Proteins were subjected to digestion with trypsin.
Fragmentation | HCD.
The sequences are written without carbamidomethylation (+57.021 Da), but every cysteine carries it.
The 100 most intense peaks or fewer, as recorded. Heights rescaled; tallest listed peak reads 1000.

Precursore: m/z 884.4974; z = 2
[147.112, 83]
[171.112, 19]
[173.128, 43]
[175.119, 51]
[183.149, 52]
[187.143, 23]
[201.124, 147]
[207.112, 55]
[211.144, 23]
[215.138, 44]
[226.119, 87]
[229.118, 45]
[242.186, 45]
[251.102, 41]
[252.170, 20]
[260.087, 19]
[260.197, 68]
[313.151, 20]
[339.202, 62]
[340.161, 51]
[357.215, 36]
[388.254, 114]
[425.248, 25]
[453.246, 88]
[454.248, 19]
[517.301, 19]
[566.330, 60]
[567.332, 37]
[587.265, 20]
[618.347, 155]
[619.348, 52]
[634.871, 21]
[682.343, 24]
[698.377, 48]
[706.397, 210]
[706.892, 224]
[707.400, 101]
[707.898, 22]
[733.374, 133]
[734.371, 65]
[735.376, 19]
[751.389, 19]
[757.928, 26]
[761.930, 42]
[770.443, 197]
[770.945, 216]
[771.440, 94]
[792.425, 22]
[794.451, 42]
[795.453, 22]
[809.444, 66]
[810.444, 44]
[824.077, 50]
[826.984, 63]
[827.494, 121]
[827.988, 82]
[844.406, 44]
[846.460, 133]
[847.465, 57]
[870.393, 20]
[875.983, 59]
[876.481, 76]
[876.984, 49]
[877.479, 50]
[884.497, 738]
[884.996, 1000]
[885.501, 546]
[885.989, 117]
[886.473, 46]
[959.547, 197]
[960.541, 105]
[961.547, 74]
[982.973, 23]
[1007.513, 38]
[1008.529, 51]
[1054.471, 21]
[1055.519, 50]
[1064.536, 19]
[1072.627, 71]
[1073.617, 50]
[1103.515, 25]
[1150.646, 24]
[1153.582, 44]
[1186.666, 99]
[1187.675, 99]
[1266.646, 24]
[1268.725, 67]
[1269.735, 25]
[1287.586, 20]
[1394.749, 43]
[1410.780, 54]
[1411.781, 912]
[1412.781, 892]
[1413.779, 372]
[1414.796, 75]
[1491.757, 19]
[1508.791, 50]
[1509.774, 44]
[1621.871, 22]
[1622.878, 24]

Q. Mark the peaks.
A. 147.112 -> y(1) +K, 260.197 -> y(2) +I, 388.254 -> y(4) +GA, 517.301 -> y(5) +E, 618.347 -> y(6) +T, 733.374 -> y(7) +N(+0.98), 846.460 -> y(8) +I, 959.547 -> y(9) +L, 1072.627 -> y(10) +L, 1186.666 -> y(11) +N, 1411.781 -> y(13) +PQ, 706.397 -> y(13)(2+), 770.443 -> y(14)(2+) +K, 826.984 -> y(15)(2+) +L, 229.118 -> b(2) +DL, 357.215 -> b(3) +K, 809.444 -> b(7), 1150.646 -> b(10) +LIN(+0.98), 1508.791 -> b(14), 1621.871 -> b(15) +I, 242.186 -> y(2)-18, 1394.749 -> y(13)-17, 761.930 -> y(14)-17(2+), 339.202 -> b(3)-18, 792.425 -> b(7)-17, 1491.757 -> b(14)-17, 201.124 -> a(2), 875.983 -> parent-17(2+), 884.497 -> parent(2+), 226.119 -> internal PQ, 340.161 -> internal PQN, 453.246 -> internal PQNL, 566.330 -> internal PQNLL, 454.248 -> internal PQNL iso1, 567.332 -> internal PQNLL iso1, 619.348 -> y(6) iso1, 734.371 -> y(7) iso1, 735.376 -> y(7) iso2, 770.945 -> y(14)(2+) iso1, 771.440 -> y(14)(2+) iso2, 810.444 -> b(7) iso1, 847.465 -> y(8) iso1, 876.481 -> parent-17(2+) iso1, 876.984 -> parent-17(2+) iso2, 877.479 -> parent-17(2+) iso3, 884.996 -> parent(2+) iso1, 885.501 -> parent(2+) iso2, 1187.675 -> y(11) iso1, 1412.781 -> y(13) iso1, 1413.779 -> y(13) iso2, 1622.878 -> b(15) iso1

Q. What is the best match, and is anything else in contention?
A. {"DLKPQNLLIN(+0.98)TEGAIK": "99%"}